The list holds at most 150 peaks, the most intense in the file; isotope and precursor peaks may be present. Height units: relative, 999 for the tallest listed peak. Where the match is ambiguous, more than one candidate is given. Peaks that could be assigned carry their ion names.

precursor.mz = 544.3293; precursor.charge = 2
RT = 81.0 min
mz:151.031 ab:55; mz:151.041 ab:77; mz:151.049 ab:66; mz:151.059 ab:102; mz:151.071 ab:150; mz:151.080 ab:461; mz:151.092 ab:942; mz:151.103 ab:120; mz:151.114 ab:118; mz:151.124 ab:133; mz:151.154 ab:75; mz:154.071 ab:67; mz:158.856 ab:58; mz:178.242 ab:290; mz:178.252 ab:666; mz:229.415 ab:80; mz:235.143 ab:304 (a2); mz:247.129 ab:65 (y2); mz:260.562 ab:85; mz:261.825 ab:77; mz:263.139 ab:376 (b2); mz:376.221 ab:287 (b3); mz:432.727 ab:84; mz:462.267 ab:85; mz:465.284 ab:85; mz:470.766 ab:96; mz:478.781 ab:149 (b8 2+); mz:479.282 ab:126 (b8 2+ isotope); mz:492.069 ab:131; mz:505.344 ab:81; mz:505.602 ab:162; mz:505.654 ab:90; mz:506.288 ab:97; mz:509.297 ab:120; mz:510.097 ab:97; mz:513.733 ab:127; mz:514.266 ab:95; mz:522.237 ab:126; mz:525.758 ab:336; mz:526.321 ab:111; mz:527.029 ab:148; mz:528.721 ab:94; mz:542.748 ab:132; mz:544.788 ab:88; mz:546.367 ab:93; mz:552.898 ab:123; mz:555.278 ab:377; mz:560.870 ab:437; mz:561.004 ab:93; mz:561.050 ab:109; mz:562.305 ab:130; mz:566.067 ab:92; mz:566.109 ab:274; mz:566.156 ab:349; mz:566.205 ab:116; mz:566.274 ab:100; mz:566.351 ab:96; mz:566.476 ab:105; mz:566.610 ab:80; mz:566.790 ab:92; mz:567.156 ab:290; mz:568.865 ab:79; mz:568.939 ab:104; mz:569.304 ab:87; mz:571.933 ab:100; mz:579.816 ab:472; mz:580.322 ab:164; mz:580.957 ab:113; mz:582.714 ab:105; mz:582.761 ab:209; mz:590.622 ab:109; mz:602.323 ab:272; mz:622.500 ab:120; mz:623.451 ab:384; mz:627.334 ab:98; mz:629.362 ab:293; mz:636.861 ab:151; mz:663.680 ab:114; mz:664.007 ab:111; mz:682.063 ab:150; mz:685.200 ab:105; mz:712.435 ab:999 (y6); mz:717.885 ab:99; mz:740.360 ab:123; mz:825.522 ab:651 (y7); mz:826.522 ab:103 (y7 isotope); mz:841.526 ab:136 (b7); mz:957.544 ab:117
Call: VYLPRVLDI
Confidence in the match: 99%
Other contenders: none found
Elemental formula: C52H86N12O13 | Monoisotopic mass: 1086.6437 Da | Mass error: +0.3 ppm | Bonds covered: 4 of 8 | Taxon: Homo sapiens | Order not fixed by the main ion series: V1-Y2, P4-L7

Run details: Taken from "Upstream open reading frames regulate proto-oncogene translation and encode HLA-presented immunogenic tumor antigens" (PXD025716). Taxonomy: Homo sapiens. Immunopeptidome study searching for HLA class I ligands derived from upstream open reading frames (uORFs) in malignant and benign tissues to find tumor-associated antigens. This deposit holds only benign CD34-enriched hematopoietic progenitor cells from five donors, each measured in 3 to 5 technical replicate injections. Which protease was used? None; the peptides were measured undigested. Fragmentation was done with CID.